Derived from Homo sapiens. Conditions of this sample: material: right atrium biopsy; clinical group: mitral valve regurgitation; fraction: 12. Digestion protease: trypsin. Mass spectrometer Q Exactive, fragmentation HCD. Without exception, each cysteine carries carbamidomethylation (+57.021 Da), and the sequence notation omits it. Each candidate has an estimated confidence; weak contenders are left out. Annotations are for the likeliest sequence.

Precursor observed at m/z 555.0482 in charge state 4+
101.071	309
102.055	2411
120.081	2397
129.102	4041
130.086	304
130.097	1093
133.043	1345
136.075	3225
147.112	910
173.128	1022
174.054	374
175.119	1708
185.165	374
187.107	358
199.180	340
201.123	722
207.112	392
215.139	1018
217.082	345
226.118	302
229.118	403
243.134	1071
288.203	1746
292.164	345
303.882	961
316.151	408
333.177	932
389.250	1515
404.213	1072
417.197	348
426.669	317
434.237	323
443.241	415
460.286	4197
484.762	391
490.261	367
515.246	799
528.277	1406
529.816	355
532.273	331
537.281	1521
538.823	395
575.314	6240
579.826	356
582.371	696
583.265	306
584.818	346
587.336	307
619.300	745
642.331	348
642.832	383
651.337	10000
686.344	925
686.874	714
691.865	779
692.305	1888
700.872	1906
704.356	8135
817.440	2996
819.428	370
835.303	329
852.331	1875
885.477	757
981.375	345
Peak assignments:
y1+ +R	175.119
y2+ +L	288.203
y3+ +T	389.250
y4+ +A	460.286
y5+ +D	575.314
y6+ +E	704.356
y7+ +L	817.440
b5+	582.371
b8+ +STD	885.477
b8++	443.241
b10++ +TS	537.281
b12++ +LD	651.337
b13++ +V	700.872
y6-H2O+	686.344
b8-H2O++	434.237
b9-H2O++	484.762
b10-H2O++	528.277
b11-H2O++	584.818
b12-H2O++	642.331
b13-H2O++	691.865
int. IS-CO	173.128
int. IS	201.123
int. TL	215.139
int. TD	217.082
int. LD	229.118
int. LE	243.134
int. SLD	316.151
int. ISTD	417.197
E immonium	102.055
b12-H2O++ 13C	642.832
Ranked matches:
* KRSPISTDTSLDVLEDATLR (very high, 99%)
Modified residues: none
Chemical formula: C93H161N27O35
Calculated mass: 2216.1648 Da
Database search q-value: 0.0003
Species: Homo sapiens